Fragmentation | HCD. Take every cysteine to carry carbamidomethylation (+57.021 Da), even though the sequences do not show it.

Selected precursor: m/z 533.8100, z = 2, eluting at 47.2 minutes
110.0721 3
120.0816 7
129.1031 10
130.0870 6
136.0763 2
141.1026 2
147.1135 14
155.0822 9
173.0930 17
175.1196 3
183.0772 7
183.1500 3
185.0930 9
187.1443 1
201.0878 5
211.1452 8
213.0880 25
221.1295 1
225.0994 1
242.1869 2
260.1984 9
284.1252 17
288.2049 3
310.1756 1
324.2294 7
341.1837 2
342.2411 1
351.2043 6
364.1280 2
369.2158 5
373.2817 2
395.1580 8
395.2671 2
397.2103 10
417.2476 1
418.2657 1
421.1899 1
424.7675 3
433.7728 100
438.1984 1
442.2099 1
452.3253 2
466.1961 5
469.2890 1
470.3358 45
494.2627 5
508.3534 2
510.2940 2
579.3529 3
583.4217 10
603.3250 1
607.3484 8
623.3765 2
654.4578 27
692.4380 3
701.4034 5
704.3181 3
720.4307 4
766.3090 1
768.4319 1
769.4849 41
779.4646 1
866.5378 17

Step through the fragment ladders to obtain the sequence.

From precursor m/z 533.8100 and charge 2+, the neutral mass comes to 1065.605 Da.

y series, reading in from the C-terminus, initial value water plus a proton (19.018):
y1 147.1135: +128.0957 = K
y2 260.1984: +113.0849 = L/I
y3 373.2817: +113.0833 = L/I
y4 470.3358: +97.0541 = P
y5 583.4217: +113.0859 = L/I
y6 654.4578: +71.0361 = A
y7 769.4849: +115.0271 = D
y8 866.5378: +97.0529 = P
Final y -> MH+: 200.07 = a gap (could be A + E, in either order)

These singly charged ions give only part of the sequence: <200.07>PDALPLLK. I and L are not distinguished.

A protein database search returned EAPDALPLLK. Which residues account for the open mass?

EA weighs 200.080, for the gap of 200.07.
Whole peptide: calculated 1065.607 Da, measured 1065.605.

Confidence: highly likely, 90%
Peak labels: 129.1031 is y1-H2O, 130.0870 is y1-NH3, 147.1135 is y1, 173.0930 is a2, 183.0772 is b2-H2O, 183.1500 is internal LP-CO, 185.0930 is internal PD-CO, 201.0878 is b2, 211.1452 is internal LP, 213.0880 is internal PD, 242.1869 is y2-H2O, 260.1984 is y2, 284.1252 is internal APD, 324.2294 is internal LPL, 373.2817 is y3, 395.1580 is b4-H2O, 395.2671 is internal ALPL, 397.2103 is internal PDAL, 424.7675 is y8-H2O(2+), 433.7728 is y8(2+), 452.3253 is y4-H2O, 466.1961 is b5-H2O, 469.2890 is y9(2+), 470.3358 is y4, 494.2627 is internal PDALP, 583.4217 is y5, 607.3484 is internal PDALPL, 654.4578 is y6, 769.4849 is y7, 866.5378 is y8